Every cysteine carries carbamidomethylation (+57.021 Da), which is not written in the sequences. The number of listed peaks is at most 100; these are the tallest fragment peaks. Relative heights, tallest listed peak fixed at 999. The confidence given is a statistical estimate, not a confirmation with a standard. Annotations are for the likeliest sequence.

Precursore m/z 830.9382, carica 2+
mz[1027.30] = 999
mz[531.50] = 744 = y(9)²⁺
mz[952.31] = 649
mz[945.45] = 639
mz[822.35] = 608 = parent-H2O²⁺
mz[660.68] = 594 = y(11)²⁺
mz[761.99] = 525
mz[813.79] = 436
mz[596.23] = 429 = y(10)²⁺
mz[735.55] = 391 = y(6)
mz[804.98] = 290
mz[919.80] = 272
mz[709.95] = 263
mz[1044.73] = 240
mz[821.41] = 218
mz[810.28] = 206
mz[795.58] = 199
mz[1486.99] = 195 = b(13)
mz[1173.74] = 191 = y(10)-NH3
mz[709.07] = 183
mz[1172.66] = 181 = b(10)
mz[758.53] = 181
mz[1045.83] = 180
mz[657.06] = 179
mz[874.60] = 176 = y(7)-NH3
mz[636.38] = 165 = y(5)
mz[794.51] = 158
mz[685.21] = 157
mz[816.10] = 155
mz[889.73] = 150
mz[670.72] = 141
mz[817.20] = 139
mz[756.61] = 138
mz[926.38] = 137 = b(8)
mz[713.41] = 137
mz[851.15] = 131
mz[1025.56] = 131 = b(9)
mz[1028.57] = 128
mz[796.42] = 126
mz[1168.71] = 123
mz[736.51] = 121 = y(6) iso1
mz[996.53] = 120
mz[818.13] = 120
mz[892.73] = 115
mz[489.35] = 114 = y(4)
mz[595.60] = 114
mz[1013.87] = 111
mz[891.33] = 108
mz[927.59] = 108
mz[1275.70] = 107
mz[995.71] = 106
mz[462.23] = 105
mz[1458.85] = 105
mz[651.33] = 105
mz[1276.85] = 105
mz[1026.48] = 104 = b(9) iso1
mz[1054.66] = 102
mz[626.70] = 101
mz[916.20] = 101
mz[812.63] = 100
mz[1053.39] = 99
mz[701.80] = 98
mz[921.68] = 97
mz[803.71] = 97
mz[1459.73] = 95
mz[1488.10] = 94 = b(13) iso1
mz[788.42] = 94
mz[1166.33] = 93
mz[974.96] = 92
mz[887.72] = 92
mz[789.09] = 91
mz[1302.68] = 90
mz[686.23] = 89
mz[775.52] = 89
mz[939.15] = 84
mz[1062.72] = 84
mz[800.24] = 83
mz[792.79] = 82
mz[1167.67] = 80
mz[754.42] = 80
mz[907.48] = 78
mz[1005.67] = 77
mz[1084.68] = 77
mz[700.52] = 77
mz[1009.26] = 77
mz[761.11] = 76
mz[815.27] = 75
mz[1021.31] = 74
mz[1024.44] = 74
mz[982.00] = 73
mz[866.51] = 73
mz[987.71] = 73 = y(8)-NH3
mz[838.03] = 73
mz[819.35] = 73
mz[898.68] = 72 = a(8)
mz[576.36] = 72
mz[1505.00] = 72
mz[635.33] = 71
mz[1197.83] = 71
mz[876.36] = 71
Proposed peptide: [+42.0106]-AVEEEGLRVFQSVR, 0.99
Modifications: acetylation on the N-terminus
Monoisotopic mass: 1659.8580 Da
Error: +2.3 ppm
Explained intensity: 27%
Organism: Mus musculus

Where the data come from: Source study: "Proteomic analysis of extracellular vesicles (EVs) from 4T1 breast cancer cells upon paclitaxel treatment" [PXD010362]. The sample was taken from Mus musculus. Sample conditions: strain: 4T1; material: extracellular vesicles; treatment: vehicle (cremophor); time: 72 h; medium: EV-depleted medium with 5% FBS. MS used: LTQ Orbitrap Elite. Expect fragment mass errors of up to 0.5 m/z.